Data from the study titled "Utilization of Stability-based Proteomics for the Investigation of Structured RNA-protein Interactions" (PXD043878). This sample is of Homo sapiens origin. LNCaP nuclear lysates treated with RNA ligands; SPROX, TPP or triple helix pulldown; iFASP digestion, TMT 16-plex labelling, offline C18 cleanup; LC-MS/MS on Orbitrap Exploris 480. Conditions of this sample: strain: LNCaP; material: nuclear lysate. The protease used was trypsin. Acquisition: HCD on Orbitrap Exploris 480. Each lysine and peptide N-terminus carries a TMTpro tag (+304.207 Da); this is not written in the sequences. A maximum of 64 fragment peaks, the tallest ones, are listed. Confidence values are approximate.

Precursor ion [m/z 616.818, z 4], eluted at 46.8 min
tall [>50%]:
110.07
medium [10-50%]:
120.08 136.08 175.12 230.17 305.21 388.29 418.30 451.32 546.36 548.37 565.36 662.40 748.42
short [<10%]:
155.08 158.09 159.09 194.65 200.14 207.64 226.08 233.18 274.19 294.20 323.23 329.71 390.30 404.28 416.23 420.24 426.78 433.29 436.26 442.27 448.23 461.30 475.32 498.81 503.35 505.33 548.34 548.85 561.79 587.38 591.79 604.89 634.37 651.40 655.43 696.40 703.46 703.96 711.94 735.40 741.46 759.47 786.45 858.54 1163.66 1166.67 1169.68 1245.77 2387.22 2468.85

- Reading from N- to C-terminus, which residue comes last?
  Lysine, K.

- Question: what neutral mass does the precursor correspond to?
  2463.243 Da = 4 × (m/z − 1.00728).

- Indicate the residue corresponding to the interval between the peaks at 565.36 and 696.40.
  Taking the difference yields 131.04, in agreement with methionine (M), residue mass 131.04.

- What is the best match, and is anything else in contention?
  ISENM(ox)NLQFENQMNK [high]

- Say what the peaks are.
  120.08: imm. F
305.21: tag ion
390.30: a1
418.30: b1
451.32: y1
505.33: b2
565.36: y2
634.37: b3
696.40: y3
748.42: b4

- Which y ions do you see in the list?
  y1, y2 and y3.

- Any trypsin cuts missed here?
  None were missed.